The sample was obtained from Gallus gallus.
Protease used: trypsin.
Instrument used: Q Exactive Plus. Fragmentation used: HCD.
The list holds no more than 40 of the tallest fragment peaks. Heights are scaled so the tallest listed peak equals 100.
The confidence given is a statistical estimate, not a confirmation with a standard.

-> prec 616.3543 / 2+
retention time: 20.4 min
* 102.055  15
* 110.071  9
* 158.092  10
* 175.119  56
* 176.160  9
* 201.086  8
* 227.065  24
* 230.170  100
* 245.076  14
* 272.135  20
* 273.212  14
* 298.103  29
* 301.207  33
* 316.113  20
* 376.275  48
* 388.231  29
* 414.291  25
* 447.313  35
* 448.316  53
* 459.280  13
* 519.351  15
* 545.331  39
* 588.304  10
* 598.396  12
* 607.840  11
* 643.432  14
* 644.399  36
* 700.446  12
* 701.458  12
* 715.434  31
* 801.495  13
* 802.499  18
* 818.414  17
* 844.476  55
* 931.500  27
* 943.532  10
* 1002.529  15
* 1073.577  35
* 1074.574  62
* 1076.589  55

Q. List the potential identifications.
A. [+229.1629]-ALMVAEVNR [99%]

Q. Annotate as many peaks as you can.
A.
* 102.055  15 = E immonium
* 110.071  9 = unassigned
* 158.092  10 = y1-17
* 175.119  56 = y1
* 176.160  9 = unassigned
* 201.086  8 = unassigned
* 227.065  24 = unassigned
* 230.170  100 = tag ion
* 245.076  14 = unassigned
* 272.135  20 = y2-17
* 273.212  14 = a1
* 298.103  29 = unassigned
* 301.207  33 = b1
* 316.113  20 = unassigned
* 376.275  48 = unassigned
* 388.231  29 = y3
* 414.291  25 = b2
* 447.313  35 = unassigned
* 448.316  53 = unassigned
* 459.280  13 = unassigned
* 519.351  15 = unassigned
* 545.331  39 = b3
* 588.304  10 = y5
* 598.396  12 = unassigned
* 607.840  11 = prec-17^2+
* 643.432  14 = unassigned
* 644.399  36 = b4
* 700.446  12 = unassigned
* 701.458  12 = unassigned
* 715.434  31 = b5
* 801.495  13 = unassigned
* 802.499  18 = unassigned
* 818.414  17 = y7
* 844.476  55 = b6
* 931.500  27 = y8
* 943.532  10 = unassigned
* 1002.529  15 = unassigned
* 1073.577  35 = unassigned
* 1074.574  62 = unassigned
* 1076.589  55 = unassigned

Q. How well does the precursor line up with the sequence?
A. Referenced to the computed m/z of 616.3551, the error is -1.4 ppm.

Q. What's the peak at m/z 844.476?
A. The peak at m/z 844.476 belongs to b6, i.e. the first 6 residues (ALMVAE), charge 1+.

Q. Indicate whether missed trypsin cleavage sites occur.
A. None present.

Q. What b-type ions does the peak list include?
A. b1, b2, b3, b4, b5 and b6.